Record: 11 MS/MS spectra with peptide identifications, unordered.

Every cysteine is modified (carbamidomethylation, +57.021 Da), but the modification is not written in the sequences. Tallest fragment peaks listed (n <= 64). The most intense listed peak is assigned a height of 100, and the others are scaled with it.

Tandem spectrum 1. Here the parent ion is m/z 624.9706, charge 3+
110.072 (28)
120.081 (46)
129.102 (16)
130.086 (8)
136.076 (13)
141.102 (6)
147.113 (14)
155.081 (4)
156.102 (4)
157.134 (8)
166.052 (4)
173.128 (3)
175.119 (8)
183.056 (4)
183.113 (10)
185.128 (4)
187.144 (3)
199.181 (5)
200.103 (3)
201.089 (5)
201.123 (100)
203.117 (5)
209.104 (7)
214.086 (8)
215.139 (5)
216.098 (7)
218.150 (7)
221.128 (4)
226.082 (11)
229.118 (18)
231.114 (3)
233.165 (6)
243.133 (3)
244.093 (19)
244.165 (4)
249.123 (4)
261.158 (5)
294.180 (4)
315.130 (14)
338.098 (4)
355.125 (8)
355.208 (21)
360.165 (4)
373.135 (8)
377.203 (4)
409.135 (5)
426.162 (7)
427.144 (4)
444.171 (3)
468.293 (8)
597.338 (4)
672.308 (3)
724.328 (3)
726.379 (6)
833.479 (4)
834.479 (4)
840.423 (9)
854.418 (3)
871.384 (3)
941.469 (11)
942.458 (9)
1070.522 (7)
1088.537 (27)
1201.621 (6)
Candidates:
* DLENEAIFTNEEIHAK: 0.99
Fragment annotation: [(110.072, "Imm-H"), (120.081, "Imm-F"), (129.102, "y1-H2O"), (130.086, "y1-NH3"), (147.113, "y1"), (157.134, "internal AI-CO"), (185.128, "internal AI"), (201.089, "internal EA"), (201.123, "a2"), (209.104, "internal HA"), (215.139, "internal LE-CO"), (216.098, "internal TN"), (218.150, "y2"), (221.128, "internal FT-CO"), (226.082, "internal EN-H2O"), (229.118, "b2"), (231.114, "internal FT-H2O"), (233.165, "internal IF-CO"), (243.133, "internal LE"), (244.093, "internal EN"), (249.123, "internal FT"), (261.158, "internal IF"), (315.130, "internal NEA"), (355.125, "internal ENE-H2O"), (355.208, "y3"), (373.135, "internal ENE"), (444.171, "internal ENEA"), (468.293, "y4"), (597.338, "y5"), (726.379, "y6"), (840.423, "y7"), (941.469, "y8"), (1070.522, "y9-H2O"), (1088.537, "y9"), (1201.621, "y10")]

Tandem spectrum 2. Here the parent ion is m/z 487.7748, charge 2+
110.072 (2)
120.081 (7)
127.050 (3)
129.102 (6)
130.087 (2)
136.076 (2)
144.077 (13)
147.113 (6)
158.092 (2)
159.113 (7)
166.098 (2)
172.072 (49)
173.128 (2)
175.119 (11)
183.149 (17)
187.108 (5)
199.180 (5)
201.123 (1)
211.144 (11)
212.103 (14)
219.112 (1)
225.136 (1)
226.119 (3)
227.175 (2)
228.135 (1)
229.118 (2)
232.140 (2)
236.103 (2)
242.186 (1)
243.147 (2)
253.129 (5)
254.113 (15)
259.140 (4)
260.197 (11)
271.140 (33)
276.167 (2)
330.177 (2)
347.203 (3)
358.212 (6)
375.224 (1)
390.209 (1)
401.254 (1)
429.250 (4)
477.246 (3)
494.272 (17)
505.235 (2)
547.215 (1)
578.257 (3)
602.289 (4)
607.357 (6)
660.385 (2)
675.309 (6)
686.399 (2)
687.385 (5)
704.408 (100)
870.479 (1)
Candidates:
* NGVPIFATR: 0.99
Fragment annotation: [(120.081, "Imm-F"), (144.077, "a2"), (158.092, "y1-NH3"), (172.072, "b2"), (175.119, "y1"), (183.149, "internal PI-CO"), (211.144, "internal PI"), (219.112, "internal FA"), (243.147, "a3"), (253.129, "b3-H2O"), (254.113, "b3-NH3"), (259.140, "y2-NH3"), (271.140, "b3"), (276.167, "y2"), (330.177, "y3-NH3"), (347.203, "y3"), (358.212, "internal PIF"), (429.250, "internal PIFA"), (477.246, "y4-NH3"), (494.272, "y4"), (607.357, "y5"), (686.399, "y6-H2O"), (687.385, "y6-NH3"), (704.408, "y6")]

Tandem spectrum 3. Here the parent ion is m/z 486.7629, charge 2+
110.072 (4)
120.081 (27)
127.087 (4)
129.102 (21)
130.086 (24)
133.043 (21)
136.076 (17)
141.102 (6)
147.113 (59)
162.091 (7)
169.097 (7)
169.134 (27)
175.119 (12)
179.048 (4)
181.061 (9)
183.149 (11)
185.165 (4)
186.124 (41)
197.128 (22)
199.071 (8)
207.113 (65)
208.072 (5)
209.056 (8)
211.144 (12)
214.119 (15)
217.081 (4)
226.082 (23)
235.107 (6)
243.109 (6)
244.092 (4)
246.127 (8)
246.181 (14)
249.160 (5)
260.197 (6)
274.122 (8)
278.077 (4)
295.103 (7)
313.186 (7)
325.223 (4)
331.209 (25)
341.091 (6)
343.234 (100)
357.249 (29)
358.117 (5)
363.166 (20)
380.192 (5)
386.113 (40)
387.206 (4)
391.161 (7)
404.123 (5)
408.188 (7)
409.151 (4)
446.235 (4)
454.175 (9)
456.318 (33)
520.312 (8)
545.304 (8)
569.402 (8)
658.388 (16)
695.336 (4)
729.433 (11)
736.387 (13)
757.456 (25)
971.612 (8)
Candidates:
* ENCLLPVK: 0.99
Fragment annotation: [(129.102, "y1-H2O"), (130.086, "y1-NH3"), (133.043, "Imm-C(cam)"), (147.113, "y1"), (226.082, "b2-H2O"), (244.092, "b2"), (246.181, "y2"), (325.223, "y3-H2O"), (343.234, "y3"), (386.113, "b3-H2O"), (387.206, "internal CLL"), (404.123, "b3"), (456.318, "y4"), (569.402, "y5"), (729.433, "y6")]

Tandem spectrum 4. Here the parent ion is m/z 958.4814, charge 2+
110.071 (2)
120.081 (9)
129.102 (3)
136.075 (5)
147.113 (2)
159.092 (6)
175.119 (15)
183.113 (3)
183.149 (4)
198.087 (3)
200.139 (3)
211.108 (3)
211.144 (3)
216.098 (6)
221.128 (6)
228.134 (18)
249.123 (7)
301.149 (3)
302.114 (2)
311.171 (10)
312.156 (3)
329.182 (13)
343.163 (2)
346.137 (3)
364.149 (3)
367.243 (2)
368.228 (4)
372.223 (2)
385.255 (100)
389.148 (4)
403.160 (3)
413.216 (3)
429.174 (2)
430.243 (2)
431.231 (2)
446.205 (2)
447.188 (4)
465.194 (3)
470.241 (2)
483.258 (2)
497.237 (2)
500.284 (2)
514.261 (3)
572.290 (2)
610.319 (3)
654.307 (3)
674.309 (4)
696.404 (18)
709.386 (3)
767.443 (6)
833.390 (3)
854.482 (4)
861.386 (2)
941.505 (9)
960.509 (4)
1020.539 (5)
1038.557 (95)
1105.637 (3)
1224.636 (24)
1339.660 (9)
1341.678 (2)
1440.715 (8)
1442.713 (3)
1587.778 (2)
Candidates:
* LNTFTDWPSSAPVDPIR: 0.99
Fragment annotation: [(120.081, "Imm-F"), (159.092, "Imm-W"), (175.119, "y1"), (183.149, "internal PI-CO"), (198.087, "internal NT-H2O"), (200.139, "a2"), (211.108, "b2-NH3"), (211.144, "internal PI"), (216.098, "internal NT"), (221.128, "internal TF-CO"), (228.134, "b2"), (249.123, "internal TF"), (302.114, "internal DW"), (311.171, "b3-H2O"), (312.156, "b3-NH3"), (329.182, "b3"), (343.163, "internal PSSA"), (346.137, "internal FTD-H2O"), (364.149, "internal FTD"), (367.243, "y3-H2O"), (368.228, "y3-NH3"), (385.255, "y3"), (403.160, "internal TDW"), (465.194, "internal TFTD"), (483.258, "y4-NH3"), (500.284, "y4"), (674.309, "b6-H2O"), (696.404, "y6"), (767.443, "y7"), (941.505, "y9"), (1020.539, "y10-H2O"), (1038.557, "y10"), (1224.636, "y11"), (1339.660, "y12"), (1440.715, "y13"), (1587.778, "y14")]

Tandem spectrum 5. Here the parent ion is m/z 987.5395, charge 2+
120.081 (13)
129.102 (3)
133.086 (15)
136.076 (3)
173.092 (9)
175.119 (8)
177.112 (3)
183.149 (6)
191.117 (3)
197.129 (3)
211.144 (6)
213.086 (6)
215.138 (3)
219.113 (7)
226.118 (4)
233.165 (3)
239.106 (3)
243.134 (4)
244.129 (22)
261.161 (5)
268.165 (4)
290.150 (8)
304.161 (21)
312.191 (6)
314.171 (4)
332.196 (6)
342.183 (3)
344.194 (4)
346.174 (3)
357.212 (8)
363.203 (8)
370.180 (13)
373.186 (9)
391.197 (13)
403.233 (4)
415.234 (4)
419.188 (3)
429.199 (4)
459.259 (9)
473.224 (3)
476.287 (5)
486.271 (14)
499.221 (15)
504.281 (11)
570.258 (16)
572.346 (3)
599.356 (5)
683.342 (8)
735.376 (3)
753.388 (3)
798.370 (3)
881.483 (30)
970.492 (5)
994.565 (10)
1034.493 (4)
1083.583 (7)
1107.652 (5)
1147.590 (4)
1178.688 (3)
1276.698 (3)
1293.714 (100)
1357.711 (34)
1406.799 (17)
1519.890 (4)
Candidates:
* TAAFLLPIINM(+15.99)LLQDER: 0.99
Fragment annotation: [(120.081, "Imm-F"), (173.092, "b2"), (175.119, "y1"), (226.118, "b3-H2O"), (244.129, "b3"), (290.150, "internal AAF"), (304.161, "y2"), (332.196, "internal AFL"), (363.203, "a4"), (373.186, "b4-H2O"), (391.197, "b4"), (403.233, "internal AAFL"), (419.188, "y3"), (476.287, "a5"), (486.271, "b5-H2O"), (504.281, "b5"), (599.356, "b6-H2O"), (970.492, "y8-CH4SO"), (1034.493, "y8"), (1083.583, "y9-CH4SO"), (1293.714, "y11-CH4SO"), (1357.711, "y11"), (1406.799, "y12-CH4SO"), (1519.890, "y13-CH4SO")]

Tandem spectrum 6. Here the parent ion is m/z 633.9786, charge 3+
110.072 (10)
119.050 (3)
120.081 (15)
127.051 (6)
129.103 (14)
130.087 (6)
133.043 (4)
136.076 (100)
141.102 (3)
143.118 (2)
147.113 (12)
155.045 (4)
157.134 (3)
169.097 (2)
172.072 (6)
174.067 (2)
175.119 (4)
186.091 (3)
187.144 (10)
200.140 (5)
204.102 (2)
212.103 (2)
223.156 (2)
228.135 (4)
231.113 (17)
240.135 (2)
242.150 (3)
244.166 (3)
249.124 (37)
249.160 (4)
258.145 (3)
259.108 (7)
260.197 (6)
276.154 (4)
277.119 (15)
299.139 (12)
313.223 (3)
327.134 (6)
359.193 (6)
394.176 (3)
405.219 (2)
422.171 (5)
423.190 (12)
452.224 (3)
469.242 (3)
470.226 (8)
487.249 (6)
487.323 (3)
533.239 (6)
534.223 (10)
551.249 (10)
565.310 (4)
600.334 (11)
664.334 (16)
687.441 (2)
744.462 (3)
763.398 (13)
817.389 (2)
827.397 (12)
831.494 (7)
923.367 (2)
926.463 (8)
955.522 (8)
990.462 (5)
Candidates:
* GNTALHDCAESGSLNILK: 0.90
Fragment annotation: [(110.072, "Imm-H"), (129.103, "y1-H2O"), (130.087, "y1-NH3"), (133.043, "Imm-C(cam)"), (147.113, "y1"), (155.045, "b2-NH3"), (172.072, "b2"), (187.144, "y3(2+)"), (244.166, "y4(2+)"), (260.197, "y2"), (327.134, "b4-NH3"), (487.323, "y4"), (687.441, "y6"), (744.462, "y7"), (831.494, "y8"), (923.367, "b9-NH3")]

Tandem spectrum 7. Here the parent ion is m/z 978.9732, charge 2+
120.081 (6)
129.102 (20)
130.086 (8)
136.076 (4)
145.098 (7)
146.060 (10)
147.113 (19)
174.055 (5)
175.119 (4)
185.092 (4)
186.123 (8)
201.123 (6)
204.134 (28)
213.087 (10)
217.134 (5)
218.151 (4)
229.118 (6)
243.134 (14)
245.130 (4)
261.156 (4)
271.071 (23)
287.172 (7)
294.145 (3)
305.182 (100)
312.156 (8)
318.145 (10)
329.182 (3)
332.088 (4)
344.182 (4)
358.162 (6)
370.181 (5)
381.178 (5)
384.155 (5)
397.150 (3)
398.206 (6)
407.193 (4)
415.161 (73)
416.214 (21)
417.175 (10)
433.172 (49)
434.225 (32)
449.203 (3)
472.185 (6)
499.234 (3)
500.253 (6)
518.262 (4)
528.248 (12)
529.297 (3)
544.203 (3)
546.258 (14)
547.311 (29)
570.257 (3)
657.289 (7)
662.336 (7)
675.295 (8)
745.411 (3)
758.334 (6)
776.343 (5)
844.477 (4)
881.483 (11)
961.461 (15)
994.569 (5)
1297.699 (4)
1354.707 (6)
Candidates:
* DPVCMGPENIVADVLEAK: 0.90
Fragment annotation: [(129.102, "y1-H2O"), (130.086, "y1-NH3"), (147.113, "y1"), (185.092, "a2"), (201.123, "y2-NH3"), (213.087, "b2"), (218.151, "y2"), (294.145, "b3-H2O"), (312.156, "b3"), (329.182, "y3-H2O"), (472.185, "b4"), (745.411, "y7"), (844.477, "y8"), (1297.699, "y12"), (1354.707, "y13")]

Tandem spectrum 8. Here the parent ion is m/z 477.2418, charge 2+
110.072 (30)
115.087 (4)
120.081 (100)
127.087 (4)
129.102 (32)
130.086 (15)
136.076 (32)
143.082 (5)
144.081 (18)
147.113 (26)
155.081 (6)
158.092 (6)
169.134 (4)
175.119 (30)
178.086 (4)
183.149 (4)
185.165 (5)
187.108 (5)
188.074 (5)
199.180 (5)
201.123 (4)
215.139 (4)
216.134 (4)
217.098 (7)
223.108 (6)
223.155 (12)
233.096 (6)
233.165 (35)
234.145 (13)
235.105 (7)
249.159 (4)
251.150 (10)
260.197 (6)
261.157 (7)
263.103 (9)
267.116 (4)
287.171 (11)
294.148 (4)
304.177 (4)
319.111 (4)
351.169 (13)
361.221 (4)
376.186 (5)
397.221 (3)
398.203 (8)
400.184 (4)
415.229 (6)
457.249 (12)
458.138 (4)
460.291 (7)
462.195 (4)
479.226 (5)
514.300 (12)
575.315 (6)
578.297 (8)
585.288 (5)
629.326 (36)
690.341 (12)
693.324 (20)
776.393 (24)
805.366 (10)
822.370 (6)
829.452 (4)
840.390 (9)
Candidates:
* IFDVQGM(+15.99)K: 0.99
Fragment annotation: [(120.081, "Imm-F"), (129.102, "y1-H2O"), (130.086, "y1-NH3"), (147.113, "y1"), (233.165, "a2"), (261.157, "b2"), (287.171, "y3-CH4SO"), (294.148, "y2"), (351.169, "y3"), (376.186, "b3"), (400.184, "internal DVQG"), (415.229, "y4-CH4SO"), (479.226, "y4"), (514.300, "y5-CH4SO"), (578.297, "y5"), (629.326, "y6-CH4SO"), (693.324, "y6"), (776.393, "y7-CH4SO"), (840.390, "y7")]

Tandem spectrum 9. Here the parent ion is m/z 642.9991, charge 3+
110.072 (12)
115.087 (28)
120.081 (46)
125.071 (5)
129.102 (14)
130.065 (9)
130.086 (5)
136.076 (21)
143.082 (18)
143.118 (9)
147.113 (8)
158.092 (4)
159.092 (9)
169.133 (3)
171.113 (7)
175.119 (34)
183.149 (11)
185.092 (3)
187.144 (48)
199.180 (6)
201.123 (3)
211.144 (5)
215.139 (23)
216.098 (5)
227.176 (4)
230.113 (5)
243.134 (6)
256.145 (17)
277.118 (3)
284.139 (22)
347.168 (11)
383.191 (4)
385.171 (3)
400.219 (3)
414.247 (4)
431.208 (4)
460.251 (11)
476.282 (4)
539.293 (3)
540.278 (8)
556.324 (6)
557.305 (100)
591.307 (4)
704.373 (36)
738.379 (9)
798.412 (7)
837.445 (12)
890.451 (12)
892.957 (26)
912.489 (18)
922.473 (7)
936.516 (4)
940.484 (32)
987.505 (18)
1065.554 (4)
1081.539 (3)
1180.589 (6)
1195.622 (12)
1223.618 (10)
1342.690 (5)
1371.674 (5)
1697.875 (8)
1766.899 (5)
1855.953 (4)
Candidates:
* AASGLRPGTEPWFPLGDR: 0.99
Fragment annotation: [(115.087, "a2"), (120.081, "Imm-F"), (125.071, "b2-H2O"), (143.082, "b2"), (143.118, "internal GL-CO"), (158.092, "y1-NH3"), (159.092, "Imm-W"), (171.113, "internal GL"), (175.119, "y1"), (183.149, "internal PL-CO"), (211.144, "internal PL"), (216.098, "internal ASG"), (230.113, "b3"), (256.145, "internal PW-CO"), (284.139, "internal PW"), (347.168, "y3"), (383.191, "internal PLGD"), (385.171, "internal PGTE"), (400.219, "b5"), (414.247, "internal SGLR"), (431.208, "internal PWF"), (460.251, "y4"), (539.293, "b6-NH3"), (540.278, "y5-NH3"), (556.324, "b6"), (557.305, "y5"), (704.373, "y6"), (890.451, "y7"), (892.957, "y16(2+)"), (912.489, "a10"), (922.473, "b10-H2O"), (940.484, "b10"), (987.505, "y8"), (1195.622, "a12"), (1223.618, "b12"), (1371.674, "y12"), (1697.875, "y15"), (1766.899, "y16-H2O"), (1855.953, "y17")]

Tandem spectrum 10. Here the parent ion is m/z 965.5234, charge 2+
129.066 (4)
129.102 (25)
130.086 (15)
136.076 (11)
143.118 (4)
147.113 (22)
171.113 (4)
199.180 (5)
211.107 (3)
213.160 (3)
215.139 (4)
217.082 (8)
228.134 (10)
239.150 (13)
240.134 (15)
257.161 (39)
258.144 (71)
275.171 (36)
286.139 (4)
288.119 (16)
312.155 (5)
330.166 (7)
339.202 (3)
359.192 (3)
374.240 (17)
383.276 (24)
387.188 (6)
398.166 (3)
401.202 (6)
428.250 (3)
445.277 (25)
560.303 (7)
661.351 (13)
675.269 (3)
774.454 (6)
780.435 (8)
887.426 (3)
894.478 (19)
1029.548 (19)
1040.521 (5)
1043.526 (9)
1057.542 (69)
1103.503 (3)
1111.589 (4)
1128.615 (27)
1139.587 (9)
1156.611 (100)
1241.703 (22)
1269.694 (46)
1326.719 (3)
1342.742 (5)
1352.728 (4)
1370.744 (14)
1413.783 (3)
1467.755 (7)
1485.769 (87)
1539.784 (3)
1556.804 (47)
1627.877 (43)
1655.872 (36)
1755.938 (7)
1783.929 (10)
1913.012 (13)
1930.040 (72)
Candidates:
* LLRPGNENYVITDAVQK: 0.99
Fragment annotation: [(129.102, "y1-H2O"), (130.086, "y1-NH3"), (136.076, "Imm-Y"), (143.118, "internal AV-CO"), (147.113, "y1"), (171.113, "internal AV"), (199.180, "a2"), (213.160, "internal VI"), (215.139, "internal IT"), (217.082, "internal TD"), (228.134, "internal VQ"), (257.161, "y2-H2O"), (258.144, "y2-NH3"), (275.171, "y2"), (286.139, "internal DAV"), (288.119, "internal TDA"), (312.155, "internal ITD-H2O"), (330.166, "internal ITD"), (374.240, "y3"), (383.276, "b3"), (387.188, "internal TDAV"), (398.166, "internal PGNE"), (401.202, "internal ITDA"), (428.250, "y4-NH3"), (445.277, "y4"), (560.303, "y5"), (661.351, "y6"), (675.269, "internal PGNENY"), (780.435, "b7"), (894.478, "b8"), (1029.548, "a9"), (1040.521, "b9-NH3"), (1057.542, "b9"), (1128.615, "a10"), (1139.587, "b10-NH3"), (1156.611, "b10"), (1241.703, "a11"), (1269.694, "b11"), (1342.742, "a12"), (1352.728, "b12-H2O"), (1370.744, "b12"), (1467.755, "b13-H2O"), (1485.769, "b13"), (1539.784, "b14-NH3"), (1556.804, "b14"), (1627.877, "a15"), (1655.872, "b15"), (1755.938, "a16"), (1783.929, "b16"), (1930.040, "parent")]

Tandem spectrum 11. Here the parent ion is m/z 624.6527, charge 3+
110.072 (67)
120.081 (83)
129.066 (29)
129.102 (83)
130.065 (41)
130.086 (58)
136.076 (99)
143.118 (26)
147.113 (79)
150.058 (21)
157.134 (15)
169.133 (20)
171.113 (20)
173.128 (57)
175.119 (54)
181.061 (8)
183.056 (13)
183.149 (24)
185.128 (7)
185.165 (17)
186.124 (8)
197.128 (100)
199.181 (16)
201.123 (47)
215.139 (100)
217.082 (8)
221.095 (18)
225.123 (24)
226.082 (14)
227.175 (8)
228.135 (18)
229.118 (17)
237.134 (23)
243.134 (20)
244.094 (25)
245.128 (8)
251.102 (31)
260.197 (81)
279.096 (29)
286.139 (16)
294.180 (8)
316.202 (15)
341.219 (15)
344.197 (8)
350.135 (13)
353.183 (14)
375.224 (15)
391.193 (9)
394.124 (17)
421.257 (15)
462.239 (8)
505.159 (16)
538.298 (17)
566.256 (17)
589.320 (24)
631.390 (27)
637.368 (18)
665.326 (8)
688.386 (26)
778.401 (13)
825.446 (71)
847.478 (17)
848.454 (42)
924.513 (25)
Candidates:
* EIQDYDAIVHVVDDLK: 0.99
Fragment annotation: [(110.072, "Imm-H"), (129.102, "y1-H2O"), (130.086, "y1-NH3"), (136.076, "Imm-Y"), (147.113, "y1"), (215.139, "a2"), (225.123, "b2-H2O"), (243.134, "b2"), (260.197, "y2"), (350.135, "internal YDA"), (353.183, "b3-H2O"), (375.224, "y3"), (394.124, "internal DYD"), (421.257, "internal AIVH"), (589.320, "y5"), (688.386, "y6"), (825.446, "y7"), (924.513, "y8")]

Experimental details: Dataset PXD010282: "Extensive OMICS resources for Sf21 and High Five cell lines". The study's record names Spodoptera frugiperda and Trichoplusia ni. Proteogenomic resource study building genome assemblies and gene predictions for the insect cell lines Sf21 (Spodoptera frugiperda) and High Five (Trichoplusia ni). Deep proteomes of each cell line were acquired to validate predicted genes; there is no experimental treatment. The digestion used trypsin. Processing: isotope clusters collapsed and converted to charge 1; other peaks left as measured.